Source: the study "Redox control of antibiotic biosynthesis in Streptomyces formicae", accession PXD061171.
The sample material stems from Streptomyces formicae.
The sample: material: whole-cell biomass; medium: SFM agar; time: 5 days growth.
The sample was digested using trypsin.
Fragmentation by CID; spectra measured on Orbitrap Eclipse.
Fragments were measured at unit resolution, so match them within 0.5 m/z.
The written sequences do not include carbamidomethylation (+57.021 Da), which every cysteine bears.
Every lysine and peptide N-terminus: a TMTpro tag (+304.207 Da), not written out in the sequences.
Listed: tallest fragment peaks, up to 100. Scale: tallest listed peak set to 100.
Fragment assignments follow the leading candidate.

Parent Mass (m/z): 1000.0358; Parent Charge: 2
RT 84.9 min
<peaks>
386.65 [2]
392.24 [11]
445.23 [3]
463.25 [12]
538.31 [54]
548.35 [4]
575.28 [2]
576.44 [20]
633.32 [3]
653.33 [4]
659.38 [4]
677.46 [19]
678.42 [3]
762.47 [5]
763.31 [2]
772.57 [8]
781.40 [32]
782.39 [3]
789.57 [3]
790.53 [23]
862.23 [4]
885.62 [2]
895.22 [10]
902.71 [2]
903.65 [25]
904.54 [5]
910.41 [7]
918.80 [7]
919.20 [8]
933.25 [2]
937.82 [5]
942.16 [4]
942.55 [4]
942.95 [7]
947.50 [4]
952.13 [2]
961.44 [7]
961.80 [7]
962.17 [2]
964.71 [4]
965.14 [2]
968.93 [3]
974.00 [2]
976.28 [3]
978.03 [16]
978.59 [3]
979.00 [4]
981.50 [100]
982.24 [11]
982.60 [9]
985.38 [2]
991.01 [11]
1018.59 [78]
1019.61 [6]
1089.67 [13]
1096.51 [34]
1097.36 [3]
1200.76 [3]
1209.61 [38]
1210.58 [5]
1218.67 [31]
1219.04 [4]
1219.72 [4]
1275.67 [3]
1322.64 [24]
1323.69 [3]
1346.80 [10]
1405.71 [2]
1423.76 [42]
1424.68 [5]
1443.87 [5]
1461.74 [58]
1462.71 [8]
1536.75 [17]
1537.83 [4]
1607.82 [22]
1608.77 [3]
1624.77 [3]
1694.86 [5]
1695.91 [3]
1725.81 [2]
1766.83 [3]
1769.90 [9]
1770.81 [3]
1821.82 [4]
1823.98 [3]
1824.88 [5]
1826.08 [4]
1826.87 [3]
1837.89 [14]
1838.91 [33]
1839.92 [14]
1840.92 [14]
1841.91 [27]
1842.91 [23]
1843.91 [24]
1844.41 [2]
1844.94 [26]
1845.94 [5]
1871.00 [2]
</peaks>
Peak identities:
538.31 y(4)
653.33 y(5) +D
781.40 y(7) +GA
910.41 y(8) +E
981.50 y(9) +A
1096.51 y(10) +D
1209.61 y(11) +L
1322.64 y(12) +L
1423.76 y(13) +T
1536.75 y(14) +L
1607.82 y(15) +A
392.24 b(1) +S
463.25 b(2) +A
576.44 b(3) +L
677.46 b(4) +T
790.53 b(5) +L
903.65 b(6) +L
1018.59 b(7) +D
1089.67 b(8) +A
1218.67 b(9) +E
1275.67 b(10) +G
1346.80 b(11) +A
1461.74 b(12) +D
1624.77 b(13) +Y
1725.81 b(14) +T
1824.88 b(15) +V
1405.71 y(13)-H2O
445.23 b(2)-H2O
659.38 b(4)-H2O
772.57 b(5)-H2O
885.62 b(6)-H2O
1200.76 b(9)-H2O
1443.87 b(12)-H2O
548.35 a(3)
762.47 a(5)
991.01 precursor-H2O++
678.42 b(4) M+1
782.39 y(7) M+1
904.54 b(6) M+1
1019.61 b(7) M+1
1097.36 y(10) M+1
1210.58 y(11) M+1
1323.69 y(12) M+1
1424.68 y(13) M+1
1462.71 b(12) M+1
1537.83 y(14) M+1
1608.77 y(15) M+1
Rank 1: SALTLLDAEGADYTVR
Probability correct: 0.99
Other contenders: -
Mods: only the fixed ones; Chemical formula: C81[13C]7H144N20[15N]2O30; Calculated monoisotopic mass: 1998.0594 Da; Error: -1.2 ppm; Share of listed intensity explained: 67%; From protein: Arsenate reductase (KY5_2204, A0A291Q6I9); Position in protein: 14-29